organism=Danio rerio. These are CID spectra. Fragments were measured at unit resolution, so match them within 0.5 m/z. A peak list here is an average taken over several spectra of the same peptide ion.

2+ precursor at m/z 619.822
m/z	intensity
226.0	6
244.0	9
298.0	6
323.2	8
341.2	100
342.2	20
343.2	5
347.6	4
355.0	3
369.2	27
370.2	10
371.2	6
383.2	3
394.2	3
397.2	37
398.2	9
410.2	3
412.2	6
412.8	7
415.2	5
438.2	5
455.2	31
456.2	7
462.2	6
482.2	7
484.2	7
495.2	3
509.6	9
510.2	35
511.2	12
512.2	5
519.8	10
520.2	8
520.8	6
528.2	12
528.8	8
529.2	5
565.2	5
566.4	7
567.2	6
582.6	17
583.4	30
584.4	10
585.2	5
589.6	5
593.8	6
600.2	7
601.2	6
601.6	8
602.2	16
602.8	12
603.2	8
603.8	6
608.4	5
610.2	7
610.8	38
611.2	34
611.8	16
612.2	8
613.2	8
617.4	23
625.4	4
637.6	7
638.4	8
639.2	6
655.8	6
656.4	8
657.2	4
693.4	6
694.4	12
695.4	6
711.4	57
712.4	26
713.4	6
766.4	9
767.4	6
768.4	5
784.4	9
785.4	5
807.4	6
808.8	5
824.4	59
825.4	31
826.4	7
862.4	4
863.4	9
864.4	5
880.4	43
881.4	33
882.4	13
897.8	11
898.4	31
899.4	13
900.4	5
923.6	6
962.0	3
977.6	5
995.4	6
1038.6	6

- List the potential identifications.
  EADVLQQNPPK [0.99]

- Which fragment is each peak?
  y3 at 341.2, y7 at 824.4, y6 at 711.4, b8-H2O at 880.4, precursor-H2O++ at 610.8, b4-H2O at 397.2, b5-H2O at 510.2, y7 isotope at 825.4, b8 at 898.4, y4 at 455.2, y5 at 583.4, y6 isotope at 712.4, b8 isotope at 899.4, b5 at 528.2, b5-H2O isotope at 511.2, y5 isotope at 584.4, y9++ at 519.8, b4-H2O isotope at 398.2, y2 at 244.0, b7 at 784.4, b7-H2O at 766.4, y3-H2O at 323.2, b6 at 656.4, y4 isotope at 456.2, b3-H2O at 298.0, y7-NH3 at 807.4, y8 at 923.6, y9 at 1038.6, b9 at 995.4, b4 at 415.2, y4-NH3 at 438.2, b7 isotope at 785.4

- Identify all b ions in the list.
  b4, b5, b6, b7, b8 and b9.

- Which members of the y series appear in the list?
  y2, y3, y4, y5, y6, y7, y8 and y9.

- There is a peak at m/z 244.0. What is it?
  Identity of m/z 244.0: y2 - the last 2 residues (PK), charge 1+.

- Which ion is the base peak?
  At m/z 341.2 the ion is y3, which denotes the last 3 residues (PPK), charge 1+.